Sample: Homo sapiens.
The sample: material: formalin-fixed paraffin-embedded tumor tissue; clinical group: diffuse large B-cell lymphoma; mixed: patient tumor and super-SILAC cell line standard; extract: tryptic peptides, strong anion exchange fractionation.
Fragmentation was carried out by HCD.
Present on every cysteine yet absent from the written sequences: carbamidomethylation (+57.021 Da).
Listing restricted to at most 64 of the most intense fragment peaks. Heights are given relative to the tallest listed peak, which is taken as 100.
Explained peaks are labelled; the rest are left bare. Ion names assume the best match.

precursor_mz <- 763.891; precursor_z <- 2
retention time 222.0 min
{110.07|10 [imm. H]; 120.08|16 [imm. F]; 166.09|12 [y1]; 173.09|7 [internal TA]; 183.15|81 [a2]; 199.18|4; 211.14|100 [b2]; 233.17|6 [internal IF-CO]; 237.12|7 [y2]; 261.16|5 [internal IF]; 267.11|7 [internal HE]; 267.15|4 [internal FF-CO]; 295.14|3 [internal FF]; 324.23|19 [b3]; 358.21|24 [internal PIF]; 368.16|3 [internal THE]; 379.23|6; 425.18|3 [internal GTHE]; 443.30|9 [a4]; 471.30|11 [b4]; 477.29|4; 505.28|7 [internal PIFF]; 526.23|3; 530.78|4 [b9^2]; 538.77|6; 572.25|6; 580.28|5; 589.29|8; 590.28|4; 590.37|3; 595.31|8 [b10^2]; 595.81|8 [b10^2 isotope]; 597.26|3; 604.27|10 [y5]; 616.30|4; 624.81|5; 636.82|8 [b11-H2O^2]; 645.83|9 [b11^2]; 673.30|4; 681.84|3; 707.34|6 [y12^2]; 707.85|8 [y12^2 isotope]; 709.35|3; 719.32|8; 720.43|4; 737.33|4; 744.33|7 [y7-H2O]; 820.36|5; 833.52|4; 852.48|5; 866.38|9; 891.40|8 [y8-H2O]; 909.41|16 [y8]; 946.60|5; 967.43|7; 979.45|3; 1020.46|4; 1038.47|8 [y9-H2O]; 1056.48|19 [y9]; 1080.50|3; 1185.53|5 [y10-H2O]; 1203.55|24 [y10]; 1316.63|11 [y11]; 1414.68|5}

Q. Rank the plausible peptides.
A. LPIFFFGTHETAF [secure, 99%]

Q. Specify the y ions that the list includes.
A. y1, y2, y5, y8, y9, y10, y11 and y12.